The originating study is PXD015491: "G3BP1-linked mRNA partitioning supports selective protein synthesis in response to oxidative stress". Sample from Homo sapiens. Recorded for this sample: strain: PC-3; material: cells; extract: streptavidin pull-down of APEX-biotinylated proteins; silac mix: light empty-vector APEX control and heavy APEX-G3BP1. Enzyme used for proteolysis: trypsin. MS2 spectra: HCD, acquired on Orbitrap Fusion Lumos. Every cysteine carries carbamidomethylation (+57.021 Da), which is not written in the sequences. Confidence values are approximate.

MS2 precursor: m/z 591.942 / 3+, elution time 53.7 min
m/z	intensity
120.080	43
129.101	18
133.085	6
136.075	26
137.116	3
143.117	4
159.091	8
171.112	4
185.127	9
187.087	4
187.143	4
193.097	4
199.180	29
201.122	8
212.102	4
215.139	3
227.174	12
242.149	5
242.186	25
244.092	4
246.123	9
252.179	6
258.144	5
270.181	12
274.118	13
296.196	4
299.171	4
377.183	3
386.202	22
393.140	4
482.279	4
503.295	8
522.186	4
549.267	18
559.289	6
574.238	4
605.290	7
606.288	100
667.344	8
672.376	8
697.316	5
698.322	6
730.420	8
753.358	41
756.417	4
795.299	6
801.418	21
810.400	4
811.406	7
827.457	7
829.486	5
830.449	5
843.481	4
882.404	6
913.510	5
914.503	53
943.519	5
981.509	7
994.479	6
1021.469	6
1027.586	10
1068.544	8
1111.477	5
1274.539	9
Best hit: LISWYDNEFGYSNR[Label:13C(6)15N(4)] - near certain
Calculated monoisotopic mass: 1772.8034 Da
Matched intensity: 54%
Cleavages seen: 10 of 13
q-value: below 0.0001
Protein: Glyceraldehyde-3-phosphate dehydrogenase (GAPDH, P04406)
Precursor neutral mass: 1772.804 Da
Interpreted peaks:
ion	m/z
y(5)	606.288
F immonium	120.080
y(6)	753.358
a(2)	199.180
Y immonium	136.075
y(3)	386.202
y(4)	549.267
internal SW	274.118
b(2)	227.174
y(1)	185.127
internal SW-CO	246.123
y(10)	1274.539
W immonium	159.091
internal IS	201.122
y(7)	882.404
b(8)	1021.469
y(9)	1111.477
internal NE	244.092
b(4)-H2O	482.279
internal YDN	393.140
y(2)	299.171
b(3)-H2O	296.196
internal YDNE	522.186
y(6)++	377.183